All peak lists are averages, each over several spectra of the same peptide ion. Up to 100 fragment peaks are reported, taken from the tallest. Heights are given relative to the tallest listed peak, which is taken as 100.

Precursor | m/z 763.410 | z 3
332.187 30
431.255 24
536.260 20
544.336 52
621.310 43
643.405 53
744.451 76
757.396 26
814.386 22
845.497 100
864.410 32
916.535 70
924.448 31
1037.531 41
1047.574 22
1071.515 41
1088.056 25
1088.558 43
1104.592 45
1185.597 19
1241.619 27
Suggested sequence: ITGVVEHGMFLGMATTVIVANK (99%)
PTMs: none
Elemental formula: C102H170N26O29S2
Explained intensity: 94%
What each peak is:
y8	845.497
y7	744.451
y9	916.535
y6	643.405
y5	544.336
y11	1104.592
y21²⁺+i	1088.558
b12²⁺	621.310
y20²⁺	1037.531
b10	1071.515
b9	924.448
y3	332.187
b12	1241.619
precursor-H2O³⁺	757.396
y21²⁺	1088.056
y4	431.255
b16-H2O²⁺	814.386
y10	1047.574
b10²⁺	536.260

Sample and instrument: The sample derives from Zea mays. Spectra were acquired by CID fragmentation.